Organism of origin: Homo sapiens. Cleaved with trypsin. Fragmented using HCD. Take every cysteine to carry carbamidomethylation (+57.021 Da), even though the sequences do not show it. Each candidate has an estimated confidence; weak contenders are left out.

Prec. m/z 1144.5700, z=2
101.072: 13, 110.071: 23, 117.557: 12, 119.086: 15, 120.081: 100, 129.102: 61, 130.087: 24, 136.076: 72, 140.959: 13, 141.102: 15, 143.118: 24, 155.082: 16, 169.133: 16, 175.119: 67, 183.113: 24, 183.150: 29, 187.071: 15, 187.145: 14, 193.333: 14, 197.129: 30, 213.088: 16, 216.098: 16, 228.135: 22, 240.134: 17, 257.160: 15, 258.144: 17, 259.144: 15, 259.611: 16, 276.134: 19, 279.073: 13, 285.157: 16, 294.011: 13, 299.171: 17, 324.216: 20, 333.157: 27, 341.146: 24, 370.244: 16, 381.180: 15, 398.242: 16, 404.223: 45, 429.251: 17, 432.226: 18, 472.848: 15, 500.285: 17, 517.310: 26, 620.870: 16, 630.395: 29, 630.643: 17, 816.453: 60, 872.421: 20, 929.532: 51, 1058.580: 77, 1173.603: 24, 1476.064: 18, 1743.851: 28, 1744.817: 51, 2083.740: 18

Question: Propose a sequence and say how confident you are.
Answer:
1) VGIGAFPTEQDN[Deamidated]EIGELLQTR (near certain, 99%)

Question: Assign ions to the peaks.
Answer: [(120.081, "imm(F)"), (1058.580, "y9"), (175.119, "y1"), (129.102, "a2"), (816.453, "y7"), (929.532, "y8"), (404.223, "y3"), (630.395, "y5"), (1743.851, "y15"), (517.310, "y4"), (1173.603, "y10"), (228.135, "int GIG"), (872.421, "y15^2+"), (276.134, "int GAF"), (500.285, "y4-17"), (299.171, "int GIGA"), (398.242, "b5"), (370.244, "a5"), (187.071, "int GE"), (259.144, "y2-17"), (101.072, "imm(Q)")]